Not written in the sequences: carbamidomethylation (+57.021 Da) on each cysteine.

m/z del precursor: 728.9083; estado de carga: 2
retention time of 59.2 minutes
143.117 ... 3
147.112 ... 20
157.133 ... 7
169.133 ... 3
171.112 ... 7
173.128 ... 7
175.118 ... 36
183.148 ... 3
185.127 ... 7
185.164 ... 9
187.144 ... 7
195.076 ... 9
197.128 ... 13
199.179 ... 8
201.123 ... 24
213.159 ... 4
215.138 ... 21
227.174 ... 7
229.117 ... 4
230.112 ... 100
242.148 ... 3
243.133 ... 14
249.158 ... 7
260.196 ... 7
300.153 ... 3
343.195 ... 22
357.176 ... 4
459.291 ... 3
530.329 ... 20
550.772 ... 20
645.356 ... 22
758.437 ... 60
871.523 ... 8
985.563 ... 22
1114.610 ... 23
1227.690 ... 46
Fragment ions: 147.11 = y1; 260.20 = y2; 459.29 = y4; 530.33 = y5; 645.36 = y6; 758.44 = y7; 871.52 = y8; 985.56 = y9; 1114.61 = y10; 1227.69 = y11; 230.11 = b2; 343.20 = b3; 199.18 = internal-LI-CO; 201.12 = internal-ID-CO; 215.14 = internal-LE-CO; 227.17 = internal-LI; 229.12 = internal-ID; 242.15 = internal-QL; 243.13 = internal-LE; 300.15 = internal-IDA; 357.18 = internal-LEN
Best candidate: TQLENLIDAAQLK, very high, 99%
PTMs: none | Theoretical neutral mass: 1455.7933 Da | Observed mass: 1455.802 Da

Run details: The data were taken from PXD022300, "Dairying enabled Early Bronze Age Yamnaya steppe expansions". Ancient dental calculus from individuals of the western Eurasian steppe, from the Eneolithic to the Late Bronze Age, was analysed by shotgun palaeoproteomics. The aim was to detect dietary milk proteins and their animal source, and to test whether dairying began at the start of the Early Bronze Age. Each run is one individual's calculus extract. Recorded for this sample: organism: Homo sapiens; material: dental calculus (ancient). Digestion protease: trypsin. The instrument in this experiment was Q Exactive HF.